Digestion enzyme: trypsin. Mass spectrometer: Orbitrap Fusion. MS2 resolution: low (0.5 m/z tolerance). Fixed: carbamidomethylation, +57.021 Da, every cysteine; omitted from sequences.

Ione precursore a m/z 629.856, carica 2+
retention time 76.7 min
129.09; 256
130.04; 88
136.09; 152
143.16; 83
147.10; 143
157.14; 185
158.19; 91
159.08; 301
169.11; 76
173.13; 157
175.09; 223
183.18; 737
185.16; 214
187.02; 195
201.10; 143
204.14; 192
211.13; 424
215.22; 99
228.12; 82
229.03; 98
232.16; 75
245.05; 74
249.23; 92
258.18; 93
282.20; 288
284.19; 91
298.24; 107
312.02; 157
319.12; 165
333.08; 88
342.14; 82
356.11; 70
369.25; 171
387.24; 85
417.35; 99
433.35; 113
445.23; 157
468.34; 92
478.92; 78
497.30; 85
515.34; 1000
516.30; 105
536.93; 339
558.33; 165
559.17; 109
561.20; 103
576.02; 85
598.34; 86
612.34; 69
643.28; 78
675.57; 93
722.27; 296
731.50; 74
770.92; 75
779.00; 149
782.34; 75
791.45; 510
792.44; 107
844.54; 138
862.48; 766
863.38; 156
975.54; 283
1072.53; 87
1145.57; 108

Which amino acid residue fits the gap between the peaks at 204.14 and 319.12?
Taking the difference yields 114.98, in agreement with aspartate (D), residue mass 115.03.

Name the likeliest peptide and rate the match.
VSPLAYLPVDGK (0.99)

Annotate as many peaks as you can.
mz,ion
147.10,y1
204.14,y2
319.12,y3
515.34,y5
791.45,y7
862.48,y8
975.54,y9
1072.53,y10
536.93,y10^2
187.02,b2
284.19,b3
468.34,b5
129.09,y1-H2O
497.30,y5-H2O
169.11,b2-H2O
159.08,a2
369.25,a4
136.09,Y immonium
516.30,y5 iso1
792.44,y7 iso1
863.38,y8 iso1

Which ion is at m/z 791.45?
m/z 791.45 is assigned as y7, that is, the last 7 residues (YLPVDGK), charge 1+.

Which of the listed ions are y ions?
y1, y2, y3, y5, y7, y8, y9 and y10.

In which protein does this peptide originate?
Hemerythrin HHE cation binding domain protein (MSMEI_2929, I7FKZ9), residues 60 to 71.